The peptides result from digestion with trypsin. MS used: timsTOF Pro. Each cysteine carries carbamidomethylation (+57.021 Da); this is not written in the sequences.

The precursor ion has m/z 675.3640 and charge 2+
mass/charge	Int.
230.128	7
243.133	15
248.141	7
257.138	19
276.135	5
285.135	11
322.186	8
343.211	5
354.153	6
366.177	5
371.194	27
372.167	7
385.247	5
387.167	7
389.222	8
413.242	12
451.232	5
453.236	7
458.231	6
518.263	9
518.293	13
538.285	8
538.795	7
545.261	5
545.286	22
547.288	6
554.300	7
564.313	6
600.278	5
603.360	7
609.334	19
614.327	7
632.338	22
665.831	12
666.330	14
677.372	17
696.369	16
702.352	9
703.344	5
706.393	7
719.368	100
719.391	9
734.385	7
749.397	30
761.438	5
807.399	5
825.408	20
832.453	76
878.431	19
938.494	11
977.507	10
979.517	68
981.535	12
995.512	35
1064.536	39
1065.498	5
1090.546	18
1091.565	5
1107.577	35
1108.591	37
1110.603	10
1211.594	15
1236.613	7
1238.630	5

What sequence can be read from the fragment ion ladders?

The neutral mass of the precursor (m/z 675.3640, 2+) is 1348.713 Da.

y ladder as read from the C-terminus, with water plus a proton (19.018) as the base:
y? 518.293: +499.275 = residues not identified by this step
y? 632.338: +114.045 = N
y? 719.368: +87.030 = S
y? 832.453: +113.085 = L/I
y? 979.517: +147.064 = F
y? 1107.577: +128.060 = Q
y? 1236.613: +129.036 = E
The last y ion falls 113.11 short of MH+, which corresponds to L/I

The b-ion series, read from the N-terminus, with a start of 1.007 (one proton):
b2 243.133: +242.126 = possibly E + L/I, or K + N (order not shown)
b3 371.194: +128.061 = Q
b4 518.263: +147.069 = F

These steps get as far as LEQFLSN<gap 499.275>, leaving the gaps open. Each L may be isoleucine.

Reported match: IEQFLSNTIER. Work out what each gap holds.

- TIER: calculated 499.275, observed 499.275
The whole peptide comes to 1348.699 Da, against 1348.713 measured.

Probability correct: 0.90
Fragment matches: 243.133 b2, 248.141 int. QF-28, 276.135 int. QF, 371.194 b3, 518.263 b4, 518.293 y4, 545.286 y9-18^2, 554.300 y9^2, 614.327 b5-17, 632.338 y5, 702.352 y6-17, 719.368 y6, 832.453 y7, 979.517 y8, 1090.546 y9-17, 1107.577 y9, 1236.613 y10
Apparently also in the isolation window: HFSVEGQLEFR, charge 2, m/z 674.84; its peaks: 285.135 b2, 322.186 y2, 372.167 b3, 451.232 y3, 564.313 y4, 600.278 b5, 749.397 y6, 878.431 y7, 977.507 y8, 1064.536 y9